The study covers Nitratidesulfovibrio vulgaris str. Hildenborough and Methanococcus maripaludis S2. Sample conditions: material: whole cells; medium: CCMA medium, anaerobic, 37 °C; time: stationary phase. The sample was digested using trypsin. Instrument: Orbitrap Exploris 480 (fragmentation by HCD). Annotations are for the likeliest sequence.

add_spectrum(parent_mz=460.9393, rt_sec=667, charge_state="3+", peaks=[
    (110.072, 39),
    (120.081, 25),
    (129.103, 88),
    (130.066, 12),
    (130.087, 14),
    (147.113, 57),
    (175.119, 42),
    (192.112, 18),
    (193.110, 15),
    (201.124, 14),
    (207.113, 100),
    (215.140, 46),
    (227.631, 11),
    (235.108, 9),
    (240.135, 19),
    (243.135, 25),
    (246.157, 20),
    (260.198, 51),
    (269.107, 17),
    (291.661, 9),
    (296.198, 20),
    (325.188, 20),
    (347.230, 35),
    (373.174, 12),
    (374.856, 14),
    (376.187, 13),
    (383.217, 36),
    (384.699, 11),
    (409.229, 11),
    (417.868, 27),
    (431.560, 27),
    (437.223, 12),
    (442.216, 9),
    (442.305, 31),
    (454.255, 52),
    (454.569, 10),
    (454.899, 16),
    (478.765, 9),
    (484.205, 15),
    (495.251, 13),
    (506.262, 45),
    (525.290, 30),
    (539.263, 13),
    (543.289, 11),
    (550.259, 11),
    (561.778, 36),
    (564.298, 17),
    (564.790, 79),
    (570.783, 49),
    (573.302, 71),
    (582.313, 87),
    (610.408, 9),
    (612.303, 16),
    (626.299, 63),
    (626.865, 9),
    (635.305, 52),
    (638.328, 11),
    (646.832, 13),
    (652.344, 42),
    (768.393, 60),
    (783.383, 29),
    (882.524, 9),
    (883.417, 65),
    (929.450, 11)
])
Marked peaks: y1-H2O 129.103 | y1 147.113 | y1-NH3 130.087 | y5 610.408 | y12^2 626.865 | y8 882.524
Best candidate: KGDVVSGQIRPPK
P(correct): 0.90
PTMs: none; Formula: C60H105N19O18; Monoisotopic mass: 1379.7885 Da; Mass error: +5.5 ppm; Matched intensity: 10%; Bond coverage: 4 of 12; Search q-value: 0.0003; Observed mass: 1379.796 Da